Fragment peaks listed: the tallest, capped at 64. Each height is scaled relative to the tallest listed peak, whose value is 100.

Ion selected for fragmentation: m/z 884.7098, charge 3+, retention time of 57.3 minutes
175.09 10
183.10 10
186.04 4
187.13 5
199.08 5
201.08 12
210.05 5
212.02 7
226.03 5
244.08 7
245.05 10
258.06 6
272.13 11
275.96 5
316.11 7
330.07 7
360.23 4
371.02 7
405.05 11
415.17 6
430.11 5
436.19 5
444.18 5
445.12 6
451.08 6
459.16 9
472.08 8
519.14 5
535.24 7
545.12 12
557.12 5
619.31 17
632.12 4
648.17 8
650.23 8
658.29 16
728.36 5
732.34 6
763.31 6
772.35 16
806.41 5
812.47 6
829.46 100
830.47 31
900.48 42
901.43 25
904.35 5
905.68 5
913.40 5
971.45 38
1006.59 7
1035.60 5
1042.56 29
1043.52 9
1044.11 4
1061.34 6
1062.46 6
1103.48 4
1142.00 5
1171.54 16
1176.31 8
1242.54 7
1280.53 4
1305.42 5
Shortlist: {"(cam)-MSC(cam)VDINEC(cam)DEAEAAAPLC(cam)VNAR": "45%", "M(cam)SC(cam)VDINEC(cam)DEAEAAAPLC(cam)VNAR": "25%"}
The fragments leave the site open.
Neutral mass: 2651.108 Da
Fragment annotation, assuming the first: 175.09 y1 | 360.23 y3 | 459.16 y4 | 619.31 y5 | 829.46 y7 | 900.48 y8 | 971.45 y9 | 1042.56 y10 | 1171.54 y11 | 1242.54 y12 | 275.96 b2 | 436.19 b3 | 535.24 b4 | 650.23 b5 | 763.31 b6 | 812.47 y7-NH3 | 258.06 b2-H2O | 830.47 y7 iso1 | 901.43 y8 iso1 | 1043.52 y10 iso1

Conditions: enzyme=trypsin. Fragmentation: HCD. MS2 resolution: low (0.5 m/z tolerance).